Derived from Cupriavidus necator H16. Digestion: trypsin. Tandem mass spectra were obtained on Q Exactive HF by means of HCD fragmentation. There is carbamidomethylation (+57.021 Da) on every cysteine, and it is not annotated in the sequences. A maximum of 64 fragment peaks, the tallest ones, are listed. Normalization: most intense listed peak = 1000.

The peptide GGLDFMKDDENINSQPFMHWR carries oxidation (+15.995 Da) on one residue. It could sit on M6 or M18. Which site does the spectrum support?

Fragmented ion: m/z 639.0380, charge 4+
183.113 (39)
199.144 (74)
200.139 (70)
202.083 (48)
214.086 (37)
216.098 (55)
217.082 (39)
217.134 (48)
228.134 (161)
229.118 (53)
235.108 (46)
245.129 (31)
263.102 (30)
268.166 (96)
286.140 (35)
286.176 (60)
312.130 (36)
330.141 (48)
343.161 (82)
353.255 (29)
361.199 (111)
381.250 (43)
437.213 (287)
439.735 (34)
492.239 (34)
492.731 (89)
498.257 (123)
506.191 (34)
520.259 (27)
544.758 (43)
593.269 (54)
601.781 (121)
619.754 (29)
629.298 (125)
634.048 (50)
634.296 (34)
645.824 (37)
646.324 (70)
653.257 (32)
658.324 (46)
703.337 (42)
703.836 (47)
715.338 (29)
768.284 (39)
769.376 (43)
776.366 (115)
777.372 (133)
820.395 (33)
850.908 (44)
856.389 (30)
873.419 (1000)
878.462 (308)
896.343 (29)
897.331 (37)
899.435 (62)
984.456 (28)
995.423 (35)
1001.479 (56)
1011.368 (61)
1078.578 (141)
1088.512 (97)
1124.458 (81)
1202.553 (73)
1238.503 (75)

The peptide is GGLDFM[Oxidation]KDDENINSQPFMHWR; the site is M6. The fragment evidence, y6++ at 437.213, y4 at 629.298 and y6 at 873.419, agrees with M6 but not with M18.

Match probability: 0.99
Annotation: 873.419 -> y6, 437.213 -> y6++, 228.134 -> b3, 629.298 -> y4, 498.257 -> y3, 601.781 -> y9++, 776.366 -> y5, 361.199 -> y2, 1088.512 -> y8, 492.731 -> y7-NH3++, 343.161 -> b4, 1124.458 -> b10, 1238.503 -> b11, 1202.553 -> y9, 200.139 -> a3, 1001.479 -> y7, 216.098 -> int. SQ, 593.269 -> y9-NH3++, 229.118 -> int. LD, 202.083 -> int. NS, 217.134 -> int. PF-CO, 330.141 -> int. NSQ, 235.108 -> int. DF-CO, 658.324 -> y10++, 544.758 -> y8++, 312.130 -> int. NSQ-H2O, 995.423 -> b9, 286.140 -> int. GLD, 506.191 -> int. M[Oxidation]KDD, 245.129 -> int. PF, 856.389 -> y6-NH3, 263.102 -> int. DF, 715.338 -> y11++, 619.754 -> b11++, 984.456 -> y7-NH3